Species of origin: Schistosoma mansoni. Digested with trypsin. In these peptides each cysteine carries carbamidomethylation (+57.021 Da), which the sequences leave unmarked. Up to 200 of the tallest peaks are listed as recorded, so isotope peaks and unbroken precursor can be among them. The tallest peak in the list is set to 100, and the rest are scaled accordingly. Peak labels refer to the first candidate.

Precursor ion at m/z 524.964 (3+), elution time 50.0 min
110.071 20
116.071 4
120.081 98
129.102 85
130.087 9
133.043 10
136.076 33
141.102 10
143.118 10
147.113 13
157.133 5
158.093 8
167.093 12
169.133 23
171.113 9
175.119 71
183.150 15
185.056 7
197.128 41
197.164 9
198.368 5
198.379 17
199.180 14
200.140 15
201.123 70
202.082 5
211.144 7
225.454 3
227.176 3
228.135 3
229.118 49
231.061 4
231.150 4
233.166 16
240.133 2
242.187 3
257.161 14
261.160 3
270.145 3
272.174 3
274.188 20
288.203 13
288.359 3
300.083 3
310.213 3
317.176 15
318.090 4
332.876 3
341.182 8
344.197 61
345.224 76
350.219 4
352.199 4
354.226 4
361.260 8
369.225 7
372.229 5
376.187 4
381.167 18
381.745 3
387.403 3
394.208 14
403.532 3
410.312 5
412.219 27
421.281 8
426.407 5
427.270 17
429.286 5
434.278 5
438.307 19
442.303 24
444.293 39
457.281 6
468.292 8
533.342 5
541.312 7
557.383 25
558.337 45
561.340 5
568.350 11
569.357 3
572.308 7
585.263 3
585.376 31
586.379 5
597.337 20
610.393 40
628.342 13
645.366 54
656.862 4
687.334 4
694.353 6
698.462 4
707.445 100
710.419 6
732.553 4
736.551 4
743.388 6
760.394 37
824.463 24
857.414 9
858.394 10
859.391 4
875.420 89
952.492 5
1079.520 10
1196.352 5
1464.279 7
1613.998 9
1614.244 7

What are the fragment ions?
y(1) +R: 175.119
y(2) +V: 274.188
y(3) +A: 345.224
y(4) +V: 444.293
y(5) +N: 558.337
y(6) +S: 645.366
y(7) +D: 760.394
y(8) +D: 875.420
y(11)(3+) +VFI: 412.219
b(2) +KL: 242.187
b(4) +PV: 438.307
b(5) +F: 585.376
b(6) +I: 698.462
y(1)-NH3: 158.093
y(2)-NH3: 257.161
y(4)-NH3: 427.270
y(5)-NH3: 541.312
y(6)-NH3: 628.342
y(8)-H2O: 857.414
y(8)-NH3: 858.394
b(4)-NH3: 421.281
b(4)-NH3(2+): 211.144
b(5)-NH3: 568.350
a(4): 410.312
a(5): 557.383
int(LPV): 310.213
int(PVF): 344.197
int(FID): 376.187
int(LPVF): 457.281
int(PVFID): 572.308
int(PVFIDD): 687.334
imm(F): 120.081
b(5)-NH3 isotope: 569.357
b(5) isotope: 586.379
y(8)-NH3 isotope: 859.391

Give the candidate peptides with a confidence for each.
1. KLPVFIDDSNVAVR: high